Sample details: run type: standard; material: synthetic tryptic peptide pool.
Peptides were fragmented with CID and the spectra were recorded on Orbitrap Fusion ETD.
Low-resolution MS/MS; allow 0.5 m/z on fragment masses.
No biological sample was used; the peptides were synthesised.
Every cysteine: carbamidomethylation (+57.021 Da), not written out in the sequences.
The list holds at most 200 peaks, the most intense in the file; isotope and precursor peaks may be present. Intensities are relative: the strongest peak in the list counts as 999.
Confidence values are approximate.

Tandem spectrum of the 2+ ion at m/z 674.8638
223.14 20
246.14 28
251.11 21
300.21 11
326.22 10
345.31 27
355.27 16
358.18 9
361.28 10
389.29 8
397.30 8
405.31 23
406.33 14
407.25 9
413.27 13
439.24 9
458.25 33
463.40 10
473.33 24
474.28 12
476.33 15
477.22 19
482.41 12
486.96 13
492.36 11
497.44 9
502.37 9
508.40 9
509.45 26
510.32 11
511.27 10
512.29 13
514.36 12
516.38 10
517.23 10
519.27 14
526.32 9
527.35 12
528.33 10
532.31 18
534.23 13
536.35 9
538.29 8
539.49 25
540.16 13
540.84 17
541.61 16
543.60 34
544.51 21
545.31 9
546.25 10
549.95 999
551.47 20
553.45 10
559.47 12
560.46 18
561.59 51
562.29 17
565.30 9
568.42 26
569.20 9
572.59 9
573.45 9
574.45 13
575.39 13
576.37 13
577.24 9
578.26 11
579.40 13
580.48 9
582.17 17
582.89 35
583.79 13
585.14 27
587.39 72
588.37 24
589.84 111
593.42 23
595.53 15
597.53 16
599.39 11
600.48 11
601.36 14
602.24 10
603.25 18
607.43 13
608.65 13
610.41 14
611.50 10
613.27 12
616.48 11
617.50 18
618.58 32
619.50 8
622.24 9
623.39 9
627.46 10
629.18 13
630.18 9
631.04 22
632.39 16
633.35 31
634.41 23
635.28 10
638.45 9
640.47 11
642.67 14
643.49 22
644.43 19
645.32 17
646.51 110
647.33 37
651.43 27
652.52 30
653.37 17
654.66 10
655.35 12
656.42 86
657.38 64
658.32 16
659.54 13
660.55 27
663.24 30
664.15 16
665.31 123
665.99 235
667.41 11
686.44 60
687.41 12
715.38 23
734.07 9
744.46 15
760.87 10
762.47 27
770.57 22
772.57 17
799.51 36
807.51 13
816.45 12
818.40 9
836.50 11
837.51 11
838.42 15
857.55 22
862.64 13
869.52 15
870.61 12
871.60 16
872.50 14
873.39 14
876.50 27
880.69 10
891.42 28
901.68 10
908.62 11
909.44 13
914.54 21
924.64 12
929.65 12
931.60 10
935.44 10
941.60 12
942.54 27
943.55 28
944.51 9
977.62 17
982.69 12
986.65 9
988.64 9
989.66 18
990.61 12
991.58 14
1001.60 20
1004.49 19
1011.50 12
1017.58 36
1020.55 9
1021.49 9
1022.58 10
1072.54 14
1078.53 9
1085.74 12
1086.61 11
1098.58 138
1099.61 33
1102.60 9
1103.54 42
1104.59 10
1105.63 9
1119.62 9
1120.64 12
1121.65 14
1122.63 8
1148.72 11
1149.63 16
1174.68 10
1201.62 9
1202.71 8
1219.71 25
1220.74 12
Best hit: YSPSDLVELVAR
Match probability: 99%
Modified residues: none
Calculated monoisotopic mass: 1347.7034 Da
Bonds covered: 10 of 11
Peptide ends: one end was not made by the enzyme
Residues the ladder does not order: A11-R12
Fragment assignments: 223.14 = a2 | 246.14 = y2 | 251.11 = b2 | 345.31 = y3 | 458.25 = y4 | 549.95 = y10 2+ | 587.39 = y5 | 588.37 = y5 iso1 | 593.42 = y11 2+ | 663.24 = b6 | 664.15 = b6 iso1 | 665.99 = parent-H2O 2+ | 686.44 = y6 | 687.41 = y6 iso1 | 762.47 = b7 | 799.51 = y7 | 891.42 = b8 | 914.54 = y8 | 1001.60 = y9 | 1098.58 = y10 | 1099.61 = y10 iso1 | 1103.54 = b10 | 1104.59 = b10 iso1